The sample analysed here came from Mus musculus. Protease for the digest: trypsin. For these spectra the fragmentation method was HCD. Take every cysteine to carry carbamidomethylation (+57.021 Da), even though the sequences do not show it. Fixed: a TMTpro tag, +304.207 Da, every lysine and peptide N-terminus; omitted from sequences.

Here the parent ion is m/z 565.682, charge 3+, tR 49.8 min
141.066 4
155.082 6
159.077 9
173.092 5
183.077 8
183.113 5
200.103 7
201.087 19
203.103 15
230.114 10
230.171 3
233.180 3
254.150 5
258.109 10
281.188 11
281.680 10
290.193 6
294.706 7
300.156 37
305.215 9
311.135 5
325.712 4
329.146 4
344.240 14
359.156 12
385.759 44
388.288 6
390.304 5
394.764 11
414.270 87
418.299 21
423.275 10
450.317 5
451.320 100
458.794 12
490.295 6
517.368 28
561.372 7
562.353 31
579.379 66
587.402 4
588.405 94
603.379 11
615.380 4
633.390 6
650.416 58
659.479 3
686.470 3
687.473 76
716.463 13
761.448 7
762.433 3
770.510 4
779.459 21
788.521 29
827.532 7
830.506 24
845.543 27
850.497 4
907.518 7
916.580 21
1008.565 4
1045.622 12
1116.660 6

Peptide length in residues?
Length: 11 residues.

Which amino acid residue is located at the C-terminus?
K = lysine.

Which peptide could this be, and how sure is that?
{"IVAVTGAEAQK": 0.99}

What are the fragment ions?
451.320 -> y(1); 579.379 -> y(2); 290.193 -> y(2) 2+; 650.416 -> y(3); 325.712 -> y(3) 2+; 779.459 -> y(4); 850.497 -> y(5); 907.518 -> y(6); 1008.565 -> y(7); 418.299 -> b(1); 517.368 -> b(2); 588.405 -> b(3); 687.473 -> b(4); 788.521 -> b(5); 845.543 -> b(6); 916.580 -> b(7); 1045.622 -> b(8); 1116.660 -> b(9); 561.372 -> y(2)-H2O; 562.353 -> y(2)-NH3; 281.680 -> y(2)-NH3 2+; 633.390 -> y(3)-NH3; 761.448 -> y(4)-H2O; 762.433 -> y(4)-NH3; 770.510 -> b(5)-H2O; 827.532 -> b(6)-H2O; 390.304 -> a(1); 659.479 -> a(4); 141.066 -> int. TG-H2O; 159.077 -> int. TG; 173.092 -> int. AE-CO; 183.077 -> int. AE-H2O; 200.103 -> int. AQ; 201.087 -> int. AE; 230.114 -> int. TGA; 258.109 -> int. GAE; 311.135 -> int. EAQ-H2O; 329.146 -> int. EAQ; 359.156 -> int. TGAE; 305.215 -> whole tag

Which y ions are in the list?
y1, y2, y3, y4, y5, y6 and y7.

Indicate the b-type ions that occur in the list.
b1, b2, b3, b4, b5, b6, b7, b8 and b9.

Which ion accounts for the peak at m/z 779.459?
The peak at m/z 779.459 is y(4): the last 4 residues (EAQK), charge 1+.

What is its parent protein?
Alanine--tRNA ligase, cytoplasmic (Aars1, Q8BGQ7), residues 752 to 762.